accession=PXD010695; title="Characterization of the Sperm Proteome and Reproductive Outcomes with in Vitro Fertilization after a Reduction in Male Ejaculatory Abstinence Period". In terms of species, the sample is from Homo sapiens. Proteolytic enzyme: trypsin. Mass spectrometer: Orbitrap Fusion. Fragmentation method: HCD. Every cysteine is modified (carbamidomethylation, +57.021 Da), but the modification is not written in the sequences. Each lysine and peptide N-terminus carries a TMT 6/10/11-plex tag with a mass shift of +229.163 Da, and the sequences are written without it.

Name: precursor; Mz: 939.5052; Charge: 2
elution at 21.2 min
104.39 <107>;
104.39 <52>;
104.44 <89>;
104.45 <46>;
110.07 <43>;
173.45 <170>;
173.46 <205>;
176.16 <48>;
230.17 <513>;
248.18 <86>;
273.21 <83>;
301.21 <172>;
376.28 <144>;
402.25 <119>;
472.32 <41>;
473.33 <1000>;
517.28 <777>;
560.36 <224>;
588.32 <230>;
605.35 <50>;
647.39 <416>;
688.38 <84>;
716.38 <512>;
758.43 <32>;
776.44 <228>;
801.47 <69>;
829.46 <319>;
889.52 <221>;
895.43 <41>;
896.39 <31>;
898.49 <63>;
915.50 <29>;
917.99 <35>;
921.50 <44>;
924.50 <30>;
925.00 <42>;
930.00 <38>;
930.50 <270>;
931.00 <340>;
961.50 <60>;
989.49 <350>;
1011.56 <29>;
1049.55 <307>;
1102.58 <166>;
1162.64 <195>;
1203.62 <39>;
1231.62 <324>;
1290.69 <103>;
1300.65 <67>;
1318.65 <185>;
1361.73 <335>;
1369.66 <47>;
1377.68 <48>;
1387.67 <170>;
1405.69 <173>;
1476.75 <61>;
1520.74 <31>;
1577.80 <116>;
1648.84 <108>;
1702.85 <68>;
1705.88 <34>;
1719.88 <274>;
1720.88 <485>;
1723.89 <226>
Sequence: ATDAQLCLESSPK
Posterior probability: 99%
Formula: C74[13C]8H138N18[15N]2O27S; Monoisotopic mass: 1876.9970 Da; Share of listed intensity explained: 77%; Cleavages seen: 12 of 12; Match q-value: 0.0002; Precursor neutral mass: 1876.996 Da
Ions assigned:
y2: 473.33
b3: 517.28
cleaved tag: 230.17
b5: 716.38
y4: 647.39
b7: 989.49
precursor-NH3++: 931.00
y10: 1361.73
b9: 1231.62
b6: 829.46
y7: 1049.55
precursor-H2O++: 930.50
b4: 588.32
y5: 776.44
y3: 560.36
y6: 889.52
y8: 1162.64
b10: 1318.65
b11: 1405.69
b1: 301.21
b11-H2O: 1387.67
b8: 1102.58
y1: 376.28
b2: 402.25
y12: 1577.80
y9: 1290.69
a5: 688.38
a1: 273.21
a6: 801.47
b10-H2O: 1300.65
y11: 1476.75
a7: 961.50
a11: 1377.68
a9: 1203.62
y5-H2O: 758.43